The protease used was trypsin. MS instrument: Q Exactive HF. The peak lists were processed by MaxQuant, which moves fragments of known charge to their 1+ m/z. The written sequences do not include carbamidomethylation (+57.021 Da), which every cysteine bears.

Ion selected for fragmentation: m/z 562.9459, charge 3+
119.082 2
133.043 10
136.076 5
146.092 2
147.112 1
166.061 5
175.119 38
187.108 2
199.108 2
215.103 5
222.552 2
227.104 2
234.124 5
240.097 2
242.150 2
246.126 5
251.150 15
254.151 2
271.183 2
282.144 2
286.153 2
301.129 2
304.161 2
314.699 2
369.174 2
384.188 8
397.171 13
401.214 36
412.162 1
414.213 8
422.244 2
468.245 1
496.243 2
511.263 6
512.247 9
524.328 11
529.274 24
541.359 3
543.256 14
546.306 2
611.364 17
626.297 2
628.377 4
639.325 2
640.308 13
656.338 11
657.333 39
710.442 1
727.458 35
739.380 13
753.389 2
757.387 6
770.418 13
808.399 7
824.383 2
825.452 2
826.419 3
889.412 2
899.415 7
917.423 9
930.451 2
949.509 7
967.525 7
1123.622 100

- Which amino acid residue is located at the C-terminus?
  Arginine [R].

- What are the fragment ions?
  175.119 is y1 +R, 304.161 is y2 +E, 401.214 is y3 +P, 529.274 is y4 +Q, 657.333 is y5 +Q, 770.418 is y6 +L, 930.451 is y7 +C, 251.150 is b2 +LH, 414.213 is b3 +Y, 543.256 is b4 +E, 656.338 is b5 +L, 757.387 is b6 +T, 917.423 is b7 +C, 286.153 is y2-H2O, 384.188 is y3-NH3, 511.263 is y4-H2O, 512.247 is y4-NH3, 639.325 is y5-H2O, 640.308 is y5-NH3, 753.389 is y6-NH3, 739.380 is b6-H2O, 899.415 is b7-H2O, 199.108 is PE-CO internal, 227.104 is PE internal, 242.150 is LQ internal, 301.129 is HY internal, 133.043 is Imm-C(cam), 136.076 is Imm-Y

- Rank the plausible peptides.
  1. LHYELTCLQQPER: 99%

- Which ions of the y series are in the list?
  y1, y2, y3, y4, y5, y6 and y7.

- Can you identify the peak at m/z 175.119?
  That's y1 at m/z 175.119, in other words the last residue (R), charge 1+.

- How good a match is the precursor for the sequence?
  Calculated m/z 562.9471 implies an error of -2.2 ppm.

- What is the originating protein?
  Velvet-like protein 1 (vel1, I4E2I1), residues 31 to 43 (shared; other genes: 2).